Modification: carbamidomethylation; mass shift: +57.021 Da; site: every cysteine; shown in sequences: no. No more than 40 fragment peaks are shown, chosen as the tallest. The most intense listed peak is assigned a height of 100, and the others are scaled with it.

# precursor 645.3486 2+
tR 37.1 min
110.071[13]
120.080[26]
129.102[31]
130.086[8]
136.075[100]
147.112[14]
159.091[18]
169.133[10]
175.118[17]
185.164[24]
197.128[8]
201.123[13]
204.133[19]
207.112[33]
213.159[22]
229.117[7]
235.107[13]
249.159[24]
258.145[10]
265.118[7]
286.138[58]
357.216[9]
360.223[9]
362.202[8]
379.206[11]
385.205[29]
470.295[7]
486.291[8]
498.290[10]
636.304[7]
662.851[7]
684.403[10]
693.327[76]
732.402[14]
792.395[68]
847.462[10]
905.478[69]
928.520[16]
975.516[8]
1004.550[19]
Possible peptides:
1) GDIVLVGQEFGR (confidence 0.99)
PTMs: none
Elemental formula: C57H92N16O18
Monoisotopic mass: 1288.6776 Da
Cleavages seen: 7 of 11
Order not fixed by the main ion series: G1-I3, Q8-E9, F10-G11
Ions assigned: 693.327 (y6), 905.478 (y8), 792.395 (y7), 286.138 (b3), 385.205 (b4), 120.080 (imm(F)), 185.164 (int IV-CO), 213.159 (int IV), 1004.550 (y9), 175.118 (y1), 201.123 (int DI-CO), 379.206 (y3), 258.145 (a3), 498.290 (b5), 636.304 (y5), 470.295 (a5), 229.117 (int DI)

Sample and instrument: Experimental condition: organism: human gut metagenome; material: feces (ex vivo cultured gut microbiota). Proteolysis: trypsin. The instrument was Orbitrap Exploris 480, and the fragmentation method was HCD.